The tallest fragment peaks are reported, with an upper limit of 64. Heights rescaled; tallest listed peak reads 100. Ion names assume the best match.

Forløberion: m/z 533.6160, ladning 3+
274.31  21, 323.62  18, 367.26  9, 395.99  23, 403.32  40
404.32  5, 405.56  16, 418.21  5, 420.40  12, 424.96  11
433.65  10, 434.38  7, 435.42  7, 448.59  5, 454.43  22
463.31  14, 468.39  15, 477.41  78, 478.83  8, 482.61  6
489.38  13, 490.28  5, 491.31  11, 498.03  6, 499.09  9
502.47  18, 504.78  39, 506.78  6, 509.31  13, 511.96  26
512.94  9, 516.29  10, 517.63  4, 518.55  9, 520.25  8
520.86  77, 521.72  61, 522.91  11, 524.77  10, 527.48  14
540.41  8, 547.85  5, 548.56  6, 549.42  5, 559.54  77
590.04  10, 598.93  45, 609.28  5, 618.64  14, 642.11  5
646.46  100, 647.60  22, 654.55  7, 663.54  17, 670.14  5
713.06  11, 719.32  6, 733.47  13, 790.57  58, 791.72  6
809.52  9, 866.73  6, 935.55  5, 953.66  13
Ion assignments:
m/z 274.31: y2
m/z 403.32: y3
m/z 404.32: y3 isotope
m/z 405.56: y7++
m/z 424.96: y8-H2O++
m/z 468.39: b6-H2O++
m/z 477.41: b6++
m/z 489.38: b2
m/z 490.28: b2 isotope
m/z 491.31: y9++
m/z 502.47: y4
m/z 511.96: b7-H2O++
m/z 520.86: b7++
m/z 540.41: b8-H2O++
m/z 559.54: y5
m/z 590.04: b9-H2O++
m/z 598.93: b9++
m/z 618.64: b3
m/z 646.46: y6
m/z 647.60: y6 isotope
m/z 654.55: b10-H2O++
m/z 663.54: b10++
m/z 713.06: b11++
m/z 733.47: b4
m/z 790.57: b5
m/z 791.72: b5 isotope
m/z 809.52: y7
m/z 953.66: b6
Suggested sequence: [TMTpro]-LAEDGYSGVEVR
Match probability: 0.99
Chemical formula: C63[13C]7H112N16[15N]2O24 | Monoisotopic mass: 1597.8272 Da | Error: -0.7 ppm | Explained intensity: 65% | Backbone bonds with an ion: 10 of 11 | Protein: Small ribosomal subunit protein uS3 (Rps3, P62908) | Position in protein: 29-40 | Precursor neutral mass: 1597.826 Da | Peptide ends: one end was not made by the enzyme | Residues whose order the peaks leave open: L1-A2

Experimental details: Organism of origin: Mus musculus. Sample details: material: retina; mixed conditions: nine mouse strains at 4, 12 and 18 months, both sexes, plus pooled carrier channel. Digestion protease: trypsin. Spectra were recorded on Orbitrap Eclipse using CID fragmentation. The fragment scans are low resolution (about ±0.5 m/z).